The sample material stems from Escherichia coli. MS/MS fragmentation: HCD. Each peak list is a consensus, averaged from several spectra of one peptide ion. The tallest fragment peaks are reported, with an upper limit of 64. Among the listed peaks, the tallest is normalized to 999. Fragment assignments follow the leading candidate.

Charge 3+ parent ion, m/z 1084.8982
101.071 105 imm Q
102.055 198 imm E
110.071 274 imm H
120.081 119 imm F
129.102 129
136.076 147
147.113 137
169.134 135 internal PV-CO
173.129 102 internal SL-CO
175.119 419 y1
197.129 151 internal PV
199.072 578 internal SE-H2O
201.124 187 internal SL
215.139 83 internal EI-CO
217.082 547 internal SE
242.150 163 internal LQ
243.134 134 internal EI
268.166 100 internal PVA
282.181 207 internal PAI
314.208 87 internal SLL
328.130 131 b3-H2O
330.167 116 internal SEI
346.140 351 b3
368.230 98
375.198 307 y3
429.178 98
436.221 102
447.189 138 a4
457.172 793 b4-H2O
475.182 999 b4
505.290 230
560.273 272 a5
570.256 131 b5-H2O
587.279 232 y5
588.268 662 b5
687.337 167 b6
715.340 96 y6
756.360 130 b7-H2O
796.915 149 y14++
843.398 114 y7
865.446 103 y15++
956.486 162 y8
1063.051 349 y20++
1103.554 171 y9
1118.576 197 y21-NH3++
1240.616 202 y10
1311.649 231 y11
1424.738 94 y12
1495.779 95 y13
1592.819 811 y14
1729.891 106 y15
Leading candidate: E(pyro)FSEIVSLLQPVAGAHPAIAHFLQQPDAER
Match confidence: confident
Modified residues: cyclisation to pyroglutamate on E1
Elemental formula: C148H226N40O43
Intensity explained: 92%
Species: Escherichia coli
Order not shown by the fragments: E1-S3, S7-Q10, P11-A15, P26-D27, A28-E29